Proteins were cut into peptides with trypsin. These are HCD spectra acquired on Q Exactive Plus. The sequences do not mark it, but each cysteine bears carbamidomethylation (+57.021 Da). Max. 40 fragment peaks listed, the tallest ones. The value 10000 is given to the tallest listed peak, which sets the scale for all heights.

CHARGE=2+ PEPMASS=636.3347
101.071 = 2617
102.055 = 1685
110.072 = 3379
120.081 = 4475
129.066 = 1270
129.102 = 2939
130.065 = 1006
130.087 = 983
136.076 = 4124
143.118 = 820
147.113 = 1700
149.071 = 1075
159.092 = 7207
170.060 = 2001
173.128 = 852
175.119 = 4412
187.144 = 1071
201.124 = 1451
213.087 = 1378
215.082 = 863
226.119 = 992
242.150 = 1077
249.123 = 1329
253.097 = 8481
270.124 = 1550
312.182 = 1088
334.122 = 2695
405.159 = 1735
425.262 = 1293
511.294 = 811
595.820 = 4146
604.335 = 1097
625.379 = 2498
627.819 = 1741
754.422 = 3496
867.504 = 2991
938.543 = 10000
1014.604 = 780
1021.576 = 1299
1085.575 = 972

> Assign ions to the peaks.
175.119 y1, 312.182 y2, 425.262 y3, 625.379 y5, 754.422 y6, 867.504 y7, 938.543 y8, 1085.575 y9, 334.122 b2, 405.159 b3, 1021.576 y9-CH4SO, 270.124 b2-CH4SO, 604.335 prec-CH4SO 2+, 627.819 prec-NH3 2+, 173.128 int. SI-CO, 201.124 int. SI, 102.055 immonium E, 110.072 immonium H, 159.092 immonium W

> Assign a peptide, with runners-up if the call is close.
WM[Oxidation]ALESILHR - secure